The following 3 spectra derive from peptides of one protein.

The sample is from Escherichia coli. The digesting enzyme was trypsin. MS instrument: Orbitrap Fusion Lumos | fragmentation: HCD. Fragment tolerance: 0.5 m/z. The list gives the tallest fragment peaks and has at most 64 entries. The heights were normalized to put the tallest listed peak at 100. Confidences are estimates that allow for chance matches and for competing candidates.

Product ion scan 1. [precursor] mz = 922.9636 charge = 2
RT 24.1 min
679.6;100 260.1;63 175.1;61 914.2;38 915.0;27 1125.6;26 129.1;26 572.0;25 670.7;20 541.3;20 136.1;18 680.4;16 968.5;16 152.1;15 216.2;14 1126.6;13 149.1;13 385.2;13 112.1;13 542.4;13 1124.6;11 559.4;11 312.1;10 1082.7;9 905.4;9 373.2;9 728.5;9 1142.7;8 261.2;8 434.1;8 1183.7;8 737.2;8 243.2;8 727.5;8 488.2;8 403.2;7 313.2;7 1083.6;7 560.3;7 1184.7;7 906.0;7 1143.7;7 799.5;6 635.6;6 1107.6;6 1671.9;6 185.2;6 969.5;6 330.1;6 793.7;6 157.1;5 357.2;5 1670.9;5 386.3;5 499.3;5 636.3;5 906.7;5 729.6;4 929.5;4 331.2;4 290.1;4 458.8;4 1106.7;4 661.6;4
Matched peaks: y1-H2O = 157.1, y1 = 175.1, b2-NH3 = 243.2, b2 = 260.1, y2 = 290.1, b3 = 373.2, y3-H2O = 385.2, y3 = 403.2, y7(2+) = 458.8, b4 = 488.2, y4-H2O = 541.3, y4 = 559.4, y9(2+) = 572.0, y11(2+) = 679.6, y12(2+) = 737.2, y13(2+) = 793.7, p-H2O(2+) = 914.2, b8 = 929.5, y9-H2O = 1124.6, y9-NH3 = 1125.6, y9-NH3+i = 1126.6, y9 = 1142.7, b14 = 1670.9, b14+i = 1671.9
Top hit: MQIDSKPEELDRLDR (prob. 99%)

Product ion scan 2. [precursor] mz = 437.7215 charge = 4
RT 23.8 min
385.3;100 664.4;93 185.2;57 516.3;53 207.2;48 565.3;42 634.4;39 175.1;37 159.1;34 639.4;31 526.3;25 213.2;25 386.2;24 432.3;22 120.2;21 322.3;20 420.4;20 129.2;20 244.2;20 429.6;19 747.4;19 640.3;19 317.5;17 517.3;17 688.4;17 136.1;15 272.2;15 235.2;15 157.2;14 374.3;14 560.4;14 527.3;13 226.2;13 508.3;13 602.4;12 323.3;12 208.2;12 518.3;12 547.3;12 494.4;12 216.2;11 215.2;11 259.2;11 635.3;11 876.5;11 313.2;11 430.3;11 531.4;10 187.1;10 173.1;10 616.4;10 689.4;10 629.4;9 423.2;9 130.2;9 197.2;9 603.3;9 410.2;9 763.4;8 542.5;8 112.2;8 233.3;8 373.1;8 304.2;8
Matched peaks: y1-H2O = 157.2, y1 = 175.1, y2 = 304.2, y6(2+) or y9(3+) = 374.3, b3 = 385.3, b3+i = 386.2, y3 = 432.3, b4 = 516.3, b4+i = 517.3, y4 = 547.3, y9(2+) = 560.4, b5 = 629.4, y5 = 634.4, y5+i = 635.3, y6 = 747.4, y7 = 876.5
Top hit: RLDMLNEELSDKER (prob. 99%)

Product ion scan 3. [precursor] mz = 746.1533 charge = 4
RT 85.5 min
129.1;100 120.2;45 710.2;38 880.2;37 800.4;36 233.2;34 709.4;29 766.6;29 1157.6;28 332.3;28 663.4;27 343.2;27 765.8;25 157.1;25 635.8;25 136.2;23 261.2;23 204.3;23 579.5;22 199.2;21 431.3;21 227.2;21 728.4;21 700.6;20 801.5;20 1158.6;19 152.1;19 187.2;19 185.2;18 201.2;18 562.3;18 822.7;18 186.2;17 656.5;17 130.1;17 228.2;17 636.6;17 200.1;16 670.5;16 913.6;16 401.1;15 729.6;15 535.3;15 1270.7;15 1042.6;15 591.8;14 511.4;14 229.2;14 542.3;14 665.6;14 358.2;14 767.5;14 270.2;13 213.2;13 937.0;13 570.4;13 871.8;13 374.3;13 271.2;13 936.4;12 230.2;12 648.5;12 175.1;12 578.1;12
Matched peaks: imm F = 120.2, a2 or y1-H2O = 129.1, b2 = 157.1, y2-NH3 = 187.2, y2 = 204.3, b3 = 270.2, y4 = 332.3, y5 = 431.3, y6 = 562.3, y11(2+) = 579.5, y12(2+) = 635.8, y7 = 663.4, y13(2+) = 709.4, y14(2+) = 765.8, y8 = 800.4, y8+i = 801.5, y15(2+) = 822.7, y9 = 913.6, y10 = 1042.6, y11 = 1157.6, y11+i = 1158.6, y12 = 1270.7
Top hit: GVLNDLAKQEGNVILFIDELHTMVGAGK (prob. 99%)

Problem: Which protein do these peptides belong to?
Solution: Chaperone protein ClpB (clpB, P63285).

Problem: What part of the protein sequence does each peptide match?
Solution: GVLNDLAKQEGNVILFIDELHTMVGAGK (261-288), MQIDSKPEELDRLDR (403-417), RLDMLNEELSDKER (440-453).

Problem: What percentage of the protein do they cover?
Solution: Residue count: 57 covered of 857 total (7%).